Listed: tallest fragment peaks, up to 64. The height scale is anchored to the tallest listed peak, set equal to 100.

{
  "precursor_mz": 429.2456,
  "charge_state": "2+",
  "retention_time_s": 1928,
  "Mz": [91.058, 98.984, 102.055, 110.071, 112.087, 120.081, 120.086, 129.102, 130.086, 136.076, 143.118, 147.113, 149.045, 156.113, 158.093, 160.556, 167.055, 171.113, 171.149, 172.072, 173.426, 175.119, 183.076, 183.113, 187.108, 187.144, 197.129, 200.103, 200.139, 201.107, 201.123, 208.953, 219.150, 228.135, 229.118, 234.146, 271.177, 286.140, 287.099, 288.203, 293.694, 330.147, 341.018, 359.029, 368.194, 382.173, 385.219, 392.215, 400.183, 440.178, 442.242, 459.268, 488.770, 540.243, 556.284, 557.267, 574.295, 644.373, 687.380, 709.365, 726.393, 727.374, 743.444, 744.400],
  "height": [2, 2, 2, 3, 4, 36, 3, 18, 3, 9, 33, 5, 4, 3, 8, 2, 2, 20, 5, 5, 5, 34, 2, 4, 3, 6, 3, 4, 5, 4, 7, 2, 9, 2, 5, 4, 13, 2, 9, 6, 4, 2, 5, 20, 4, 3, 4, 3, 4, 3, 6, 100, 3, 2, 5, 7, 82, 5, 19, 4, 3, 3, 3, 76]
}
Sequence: LGIDGNLR (near certain, 99%)
Error: -0.0 ppm | Share of listed intensity explained: 69% | Cleavages seen: 6 of 7 | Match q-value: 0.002 | From protein: SIEP1L protein (siep1l, Q39436) | Protein's organism: Beta vulgaris | Measured neutral mass: 856.477 Da
Fragment annotation: Imm-R-NH3 = 112.087 | a2+ = 143.118 | y1-NH3+ = 158.093 | b2+ = 171.113 | int(GN) = 172.072 | y1+ = 175.119 | int(NL-CO) = 200.139 | int(ID-CO) = 201.123 | int(NL) = 228.135 | int(ID) = 229.118 | y2-NH3+ = 271.177 | int(GID) = 286.140 | int(DGN) = 287.099 | y2+ = 288.203 | y3-NH3+ = 385.219 | int(IDGN) = 400.183 | y4-NH3+ = 442.242 | y4+ = 459.268 | y5-H2O+ = 556.284 | y5-NH3+ = 557.267 | y5+ = 574.295 | y6+ = 687.380 | y7-H2O+ = 726.393 | y7-NH3+ = 727.374 | y7+ = 744.400

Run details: The digest was prepared with trypsin. The measurements used Orbitrap Fusion as the mass spectrometer and HCD for fragmentation.